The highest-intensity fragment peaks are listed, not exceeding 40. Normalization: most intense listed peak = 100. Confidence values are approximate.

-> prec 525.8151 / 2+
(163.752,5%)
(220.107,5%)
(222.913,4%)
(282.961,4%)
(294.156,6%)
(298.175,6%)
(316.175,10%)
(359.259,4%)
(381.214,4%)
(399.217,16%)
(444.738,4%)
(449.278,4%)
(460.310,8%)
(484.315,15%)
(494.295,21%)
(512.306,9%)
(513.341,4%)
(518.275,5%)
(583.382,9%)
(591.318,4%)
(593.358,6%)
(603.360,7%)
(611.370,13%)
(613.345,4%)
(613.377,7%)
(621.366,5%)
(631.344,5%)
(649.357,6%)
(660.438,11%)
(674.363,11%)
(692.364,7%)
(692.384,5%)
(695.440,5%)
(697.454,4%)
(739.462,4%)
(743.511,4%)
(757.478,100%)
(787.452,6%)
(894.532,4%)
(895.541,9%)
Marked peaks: y(3) +LVK (359.26), y(4) +T (460.31), y(6) +VT (660.44), y(7) +P (757.48), y(8) +H (894.53), b(2) +[Carbamidomethyl]-VH (294.16), b(5) +PVT (591.32), b(6) +T (692.36), y(7)-H2O (739.46), b(6)-H2O (674.36), b(7)-H2O (787.45), int PVT (298.18), int PVTT (399.22), int PVTTL (512.31), int PVTTLV (611.37)
Candidates:
1. [Carbamidomethyl]-VHPVTTLVK [probable, 85%]
Elemental formula: C48H83N13O13; Calculated monoisotopic mass: 1049.6233 Da; Share of listed intensity explained: 57%; Cleavages seen: 5 of 8; Source protein: L-lactate dehydrogenase C chain (Ldhc, P00342); Residues the ladder does not order: V4-T5, L7-K9

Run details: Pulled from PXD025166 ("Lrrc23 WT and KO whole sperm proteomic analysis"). The sample originates from Mus musculus. The sample: material: sperm; genotype: wild type; extract: urea lysate, trypsin digest. Proteins were digested with trypsin. The data come from timsTOF Pro.